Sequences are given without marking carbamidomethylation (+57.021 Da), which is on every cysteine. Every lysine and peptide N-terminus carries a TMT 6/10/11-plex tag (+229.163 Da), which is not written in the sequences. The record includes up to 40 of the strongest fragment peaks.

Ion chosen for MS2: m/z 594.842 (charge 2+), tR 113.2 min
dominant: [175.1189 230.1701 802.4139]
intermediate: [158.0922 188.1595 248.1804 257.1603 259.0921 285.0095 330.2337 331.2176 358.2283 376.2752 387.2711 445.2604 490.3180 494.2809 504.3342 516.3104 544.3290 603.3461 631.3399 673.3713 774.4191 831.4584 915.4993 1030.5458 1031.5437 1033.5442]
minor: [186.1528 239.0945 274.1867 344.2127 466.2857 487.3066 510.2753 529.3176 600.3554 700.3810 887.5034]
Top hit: QSVEEIVR
Assignment confidence: 99%
Other candidates: none
Molecular formula: C48[13C]4H90N13[15N]O17 | Share of listed intensity explained: 59% | Protein: Phosphoglucomutase-like protein 5 (PGM5, Q15124) | Precursor neutral mass: 1187.669 Da | Residues the ladder does not order: none
Fragment ions:
y1	175.1189
y2	274.1867
y3	387.2711
y4	516.3104
y7	831.4584
b1	358.2283
b2	445.2604
b3	544.3290
b4	673.3713
b5	802.4139
b6	915.4993
y1-NH3	158.0922
y2-NH3	257.1603
a1	330.2337
a5	774.4191
a6	887.5034
EE internal	259.0921
whole tag	230.1701

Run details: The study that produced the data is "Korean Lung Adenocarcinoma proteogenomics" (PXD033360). The sample comes from Homo sapiens. Conditions of this sample: material: lung tissue; clinical group: never-smoker lung adenocarcinoma without EGFR or ALK alteration; extract: tryptic peptides, high-pH reversed-phase fraction, global proteome; fraction: 22. Digestion was done with trypsin. Mass spectrometer: Q Exactive. Fragmentation method: HCD.